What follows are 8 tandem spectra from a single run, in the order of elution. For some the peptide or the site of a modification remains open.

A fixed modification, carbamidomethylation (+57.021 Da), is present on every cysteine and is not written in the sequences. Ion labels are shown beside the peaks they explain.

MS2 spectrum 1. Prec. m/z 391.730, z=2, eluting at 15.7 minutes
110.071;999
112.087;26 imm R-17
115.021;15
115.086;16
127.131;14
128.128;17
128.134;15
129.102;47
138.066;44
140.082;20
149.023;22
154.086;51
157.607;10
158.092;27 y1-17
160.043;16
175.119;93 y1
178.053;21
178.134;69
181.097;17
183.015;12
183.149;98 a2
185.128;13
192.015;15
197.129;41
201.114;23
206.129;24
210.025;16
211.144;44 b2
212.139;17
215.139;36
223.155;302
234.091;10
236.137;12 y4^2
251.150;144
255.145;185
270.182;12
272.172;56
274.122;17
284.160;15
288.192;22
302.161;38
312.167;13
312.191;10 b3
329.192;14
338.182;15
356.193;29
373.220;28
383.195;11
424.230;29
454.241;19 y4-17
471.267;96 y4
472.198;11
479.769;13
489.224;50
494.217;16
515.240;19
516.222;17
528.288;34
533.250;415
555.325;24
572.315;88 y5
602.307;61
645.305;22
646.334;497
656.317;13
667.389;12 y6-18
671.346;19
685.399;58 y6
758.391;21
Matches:
* PLTPAQR (very weak)
Observed mass: 781.445 Da

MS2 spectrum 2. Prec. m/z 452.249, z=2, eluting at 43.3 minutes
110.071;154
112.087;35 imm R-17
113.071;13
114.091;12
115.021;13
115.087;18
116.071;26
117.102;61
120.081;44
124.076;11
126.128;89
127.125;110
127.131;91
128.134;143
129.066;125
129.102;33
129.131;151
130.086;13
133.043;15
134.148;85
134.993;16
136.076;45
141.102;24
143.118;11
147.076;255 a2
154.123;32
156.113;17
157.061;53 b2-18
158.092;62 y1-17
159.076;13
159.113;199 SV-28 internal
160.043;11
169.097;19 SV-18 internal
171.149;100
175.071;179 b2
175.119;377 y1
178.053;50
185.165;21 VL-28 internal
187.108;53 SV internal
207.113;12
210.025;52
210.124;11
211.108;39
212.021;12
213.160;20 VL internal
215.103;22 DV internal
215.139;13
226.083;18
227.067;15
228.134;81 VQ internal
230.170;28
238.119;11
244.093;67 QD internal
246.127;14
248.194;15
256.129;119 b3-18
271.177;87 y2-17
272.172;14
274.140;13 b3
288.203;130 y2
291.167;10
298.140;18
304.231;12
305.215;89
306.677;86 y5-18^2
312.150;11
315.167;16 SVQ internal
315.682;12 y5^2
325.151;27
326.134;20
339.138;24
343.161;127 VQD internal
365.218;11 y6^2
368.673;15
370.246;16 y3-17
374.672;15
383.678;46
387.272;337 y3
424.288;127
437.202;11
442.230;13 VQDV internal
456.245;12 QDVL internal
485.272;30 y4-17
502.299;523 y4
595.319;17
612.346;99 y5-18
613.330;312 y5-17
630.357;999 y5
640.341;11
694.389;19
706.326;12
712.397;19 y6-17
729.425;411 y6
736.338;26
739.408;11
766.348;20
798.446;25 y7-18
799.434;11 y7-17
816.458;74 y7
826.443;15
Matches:
* SSVQDVLR (very strong)
PTMs: none
From protein: Aminomethyltransferase, mitochondrial (Amt, Q8CFA2)
Location: 27-34
Observed mass: 902.483 Da

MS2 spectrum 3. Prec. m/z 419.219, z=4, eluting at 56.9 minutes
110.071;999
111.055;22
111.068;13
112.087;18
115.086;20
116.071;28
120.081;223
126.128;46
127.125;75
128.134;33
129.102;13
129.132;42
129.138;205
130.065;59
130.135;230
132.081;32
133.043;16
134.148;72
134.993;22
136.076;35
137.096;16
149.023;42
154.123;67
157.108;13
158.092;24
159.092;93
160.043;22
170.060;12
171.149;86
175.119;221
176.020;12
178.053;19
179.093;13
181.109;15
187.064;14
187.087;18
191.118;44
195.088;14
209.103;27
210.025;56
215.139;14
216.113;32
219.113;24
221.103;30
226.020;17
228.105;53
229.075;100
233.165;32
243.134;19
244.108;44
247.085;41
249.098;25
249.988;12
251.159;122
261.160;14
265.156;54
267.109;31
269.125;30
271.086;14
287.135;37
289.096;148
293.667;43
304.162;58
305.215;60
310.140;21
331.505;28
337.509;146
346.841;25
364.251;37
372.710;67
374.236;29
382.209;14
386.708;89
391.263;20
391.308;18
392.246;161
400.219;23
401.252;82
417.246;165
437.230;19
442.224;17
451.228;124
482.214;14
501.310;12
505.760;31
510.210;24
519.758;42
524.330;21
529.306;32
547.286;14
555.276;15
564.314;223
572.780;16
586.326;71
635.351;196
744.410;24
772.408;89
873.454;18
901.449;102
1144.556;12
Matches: unassigned
Observed mass: 1672.847 Da

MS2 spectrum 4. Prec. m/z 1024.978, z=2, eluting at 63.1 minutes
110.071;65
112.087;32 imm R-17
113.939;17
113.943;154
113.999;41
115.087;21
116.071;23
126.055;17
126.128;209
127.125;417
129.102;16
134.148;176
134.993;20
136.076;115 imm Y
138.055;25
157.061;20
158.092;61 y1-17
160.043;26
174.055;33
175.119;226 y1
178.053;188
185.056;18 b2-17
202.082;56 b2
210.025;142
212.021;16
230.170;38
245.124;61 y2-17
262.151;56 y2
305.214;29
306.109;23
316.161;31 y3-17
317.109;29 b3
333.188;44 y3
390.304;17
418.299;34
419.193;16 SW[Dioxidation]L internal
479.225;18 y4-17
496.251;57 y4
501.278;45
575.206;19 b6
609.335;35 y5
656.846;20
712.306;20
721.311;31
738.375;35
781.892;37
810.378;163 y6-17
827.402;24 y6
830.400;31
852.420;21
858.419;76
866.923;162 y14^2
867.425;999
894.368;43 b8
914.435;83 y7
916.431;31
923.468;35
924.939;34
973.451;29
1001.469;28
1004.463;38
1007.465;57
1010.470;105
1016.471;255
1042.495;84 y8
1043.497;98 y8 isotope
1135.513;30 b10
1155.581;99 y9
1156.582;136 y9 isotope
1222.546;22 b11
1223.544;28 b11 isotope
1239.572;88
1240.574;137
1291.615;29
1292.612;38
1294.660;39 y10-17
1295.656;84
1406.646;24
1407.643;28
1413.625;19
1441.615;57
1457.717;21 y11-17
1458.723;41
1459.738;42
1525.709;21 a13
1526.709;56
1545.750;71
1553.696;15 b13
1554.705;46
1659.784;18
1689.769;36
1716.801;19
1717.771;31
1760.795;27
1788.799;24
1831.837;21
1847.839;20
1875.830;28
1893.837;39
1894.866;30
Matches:
* SNDGNSYRLQSW[Dioxidation]LYASR (strong)
PTMs: dioxidation on W12
From protein: NADH dehydrogenase [ubiquinone] 1 alpha subcomplex subunit 10, mitochondrial (Ndufa10, Q99LC3)
Location: 123-139
Observed mass: 2047.941 Da

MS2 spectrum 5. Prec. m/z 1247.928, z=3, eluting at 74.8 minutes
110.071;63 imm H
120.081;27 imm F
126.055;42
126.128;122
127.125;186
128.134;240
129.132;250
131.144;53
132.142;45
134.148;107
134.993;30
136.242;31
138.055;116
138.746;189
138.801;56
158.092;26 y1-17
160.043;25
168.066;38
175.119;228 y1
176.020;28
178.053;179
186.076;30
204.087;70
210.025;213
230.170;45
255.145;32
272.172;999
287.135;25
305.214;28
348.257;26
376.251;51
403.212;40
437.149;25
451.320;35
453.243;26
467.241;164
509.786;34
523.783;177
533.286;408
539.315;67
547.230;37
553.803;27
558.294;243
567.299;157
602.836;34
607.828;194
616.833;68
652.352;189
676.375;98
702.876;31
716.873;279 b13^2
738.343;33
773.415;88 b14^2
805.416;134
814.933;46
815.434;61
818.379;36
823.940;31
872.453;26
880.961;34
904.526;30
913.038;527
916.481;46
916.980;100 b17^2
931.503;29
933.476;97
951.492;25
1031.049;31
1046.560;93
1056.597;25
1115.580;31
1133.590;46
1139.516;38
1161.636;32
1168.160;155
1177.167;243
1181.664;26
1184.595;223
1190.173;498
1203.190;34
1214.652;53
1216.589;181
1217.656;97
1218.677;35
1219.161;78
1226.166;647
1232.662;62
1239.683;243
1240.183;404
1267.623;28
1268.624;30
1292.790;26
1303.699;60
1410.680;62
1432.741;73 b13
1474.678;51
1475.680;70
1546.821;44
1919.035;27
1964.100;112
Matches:
* QSIFRNIGTGVMQIETGPAN[Deamidated]HIFSCGADGTM[Oxidation]KMR (very weak)
* QSIFRNIGTGVMQIETGPANHIFSCGADGTM[Oxidation]KMR picked at isotope +1 (very weak)
Deamidation and a 13C precursor both add about 1 Da.
Observed mass: 3740.762 Da

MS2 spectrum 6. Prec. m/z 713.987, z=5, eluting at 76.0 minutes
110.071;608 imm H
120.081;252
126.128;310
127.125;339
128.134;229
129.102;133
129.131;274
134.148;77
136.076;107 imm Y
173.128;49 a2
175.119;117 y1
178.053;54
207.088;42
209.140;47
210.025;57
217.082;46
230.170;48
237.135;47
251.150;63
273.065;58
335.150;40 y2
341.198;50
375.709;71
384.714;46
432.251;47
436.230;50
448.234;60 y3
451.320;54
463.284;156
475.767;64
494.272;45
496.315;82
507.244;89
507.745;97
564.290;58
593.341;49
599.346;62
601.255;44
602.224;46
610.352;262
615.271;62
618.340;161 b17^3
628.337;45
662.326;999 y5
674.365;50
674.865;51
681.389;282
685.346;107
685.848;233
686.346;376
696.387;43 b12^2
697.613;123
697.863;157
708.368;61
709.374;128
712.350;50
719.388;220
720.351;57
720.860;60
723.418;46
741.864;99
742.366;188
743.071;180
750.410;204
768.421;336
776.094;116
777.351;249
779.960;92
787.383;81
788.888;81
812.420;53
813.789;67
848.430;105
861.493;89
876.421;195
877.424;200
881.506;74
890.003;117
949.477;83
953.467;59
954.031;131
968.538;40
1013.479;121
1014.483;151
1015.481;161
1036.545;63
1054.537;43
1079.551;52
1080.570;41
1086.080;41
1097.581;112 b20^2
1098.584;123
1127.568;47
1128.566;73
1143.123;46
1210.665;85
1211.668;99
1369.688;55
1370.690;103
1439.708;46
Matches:
* ISVTDYKRLLDSGAPHVLLDVRPQVEVDICR picked at isotope +2 (weak)
* ISVTDYKRLLDSGAPHVLLDVRPQ[Deamidated]VEVDICR picked at isotope +1 (very weak)
Deamidation and a 13C precursor both add about 1 Da.
Observed mass: 3564.899 Da (M+2 peak)

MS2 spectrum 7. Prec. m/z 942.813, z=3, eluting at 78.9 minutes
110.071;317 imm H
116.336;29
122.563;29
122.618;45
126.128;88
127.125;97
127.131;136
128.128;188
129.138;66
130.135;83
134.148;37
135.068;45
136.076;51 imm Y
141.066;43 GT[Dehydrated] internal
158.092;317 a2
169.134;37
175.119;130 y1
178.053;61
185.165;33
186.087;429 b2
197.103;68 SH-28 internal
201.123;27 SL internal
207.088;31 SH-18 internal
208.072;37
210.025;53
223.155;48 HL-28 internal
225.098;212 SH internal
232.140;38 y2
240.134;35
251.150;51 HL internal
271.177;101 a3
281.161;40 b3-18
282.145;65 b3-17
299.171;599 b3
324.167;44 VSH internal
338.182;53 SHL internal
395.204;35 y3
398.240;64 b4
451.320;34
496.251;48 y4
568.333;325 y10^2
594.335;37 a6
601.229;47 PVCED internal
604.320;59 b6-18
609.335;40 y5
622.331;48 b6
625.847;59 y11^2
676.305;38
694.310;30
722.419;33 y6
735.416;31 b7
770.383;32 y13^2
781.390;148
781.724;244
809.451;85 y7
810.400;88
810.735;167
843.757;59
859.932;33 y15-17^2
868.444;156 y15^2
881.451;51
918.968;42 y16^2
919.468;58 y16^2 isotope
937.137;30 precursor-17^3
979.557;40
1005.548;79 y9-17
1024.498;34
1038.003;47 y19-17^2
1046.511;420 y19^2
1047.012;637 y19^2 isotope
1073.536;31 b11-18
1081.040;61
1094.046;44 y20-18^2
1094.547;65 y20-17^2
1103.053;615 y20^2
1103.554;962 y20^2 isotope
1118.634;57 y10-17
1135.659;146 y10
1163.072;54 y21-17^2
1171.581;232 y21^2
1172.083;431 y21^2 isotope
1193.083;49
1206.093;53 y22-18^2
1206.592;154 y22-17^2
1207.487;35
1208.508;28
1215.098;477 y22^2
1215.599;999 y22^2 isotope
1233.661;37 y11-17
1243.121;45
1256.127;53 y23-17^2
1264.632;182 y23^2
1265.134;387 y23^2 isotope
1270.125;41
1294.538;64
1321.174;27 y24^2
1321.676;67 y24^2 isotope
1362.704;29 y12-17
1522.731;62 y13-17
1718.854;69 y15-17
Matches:
* NALVSHLDGT[Dehydrated]TPVCEDIGRSLLTYGR (weak)
* NALVSHLD[Dehydrated]GTTPVCEDIGRSLLTYGR (very weak)
The doubt is over which residue is modified.
From protein: Cytochrome b-c1 complex subunit 1, mitochondrial (Uqcrc1, Q9CZ13)
Location: 397-422
Observed mass: 2825.417 Da

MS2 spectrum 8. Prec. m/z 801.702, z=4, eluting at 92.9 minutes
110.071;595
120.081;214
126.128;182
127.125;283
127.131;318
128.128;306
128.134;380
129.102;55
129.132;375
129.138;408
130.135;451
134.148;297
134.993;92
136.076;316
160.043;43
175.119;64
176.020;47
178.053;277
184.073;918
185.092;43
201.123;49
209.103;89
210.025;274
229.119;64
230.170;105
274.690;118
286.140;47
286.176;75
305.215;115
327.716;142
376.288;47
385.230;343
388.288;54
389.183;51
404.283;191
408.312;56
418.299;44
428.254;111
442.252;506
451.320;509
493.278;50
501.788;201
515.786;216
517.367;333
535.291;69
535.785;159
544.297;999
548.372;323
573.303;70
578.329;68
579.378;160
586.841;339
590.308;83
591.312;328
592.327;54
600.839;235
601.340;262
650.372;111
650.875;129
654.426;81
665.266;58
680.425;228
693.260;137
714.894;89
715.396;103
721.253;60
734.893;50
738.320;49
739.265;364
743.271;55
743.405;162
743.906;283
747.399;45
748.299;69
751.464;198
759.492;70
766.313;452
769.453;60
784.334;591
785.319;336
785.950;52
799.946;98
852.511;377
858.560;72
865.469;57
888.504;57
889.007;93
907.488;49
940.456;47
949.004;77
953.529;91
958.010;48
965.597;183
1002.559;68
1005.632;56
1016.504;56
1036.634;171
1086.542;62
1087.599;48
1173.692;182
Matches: unassigned
Observed mass: 3202.779 Da

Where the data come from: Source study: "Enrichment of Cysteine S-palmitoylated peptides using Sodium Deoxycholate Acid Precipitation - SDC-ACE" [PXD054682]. The study covers Acyrthosiphon pisum and Mus musculus. The sample: material: tissue membrane protein fraction (pooled TMT mix of six tissues); tmt channels: kidney, heart, brain, liver, brown adipose tissue, white adipose tissue (2 replicates each), tissue mixture; extract: SDC-ACE enriched de-palmitoylated peptides; method: TMTpro labelling, high pH RP fractionation, Orbitrap Exploris 480, HCD; fraction: high pH fraction 02. Digestion enzyme: trypsin. How were the ions fragmented? By HCD.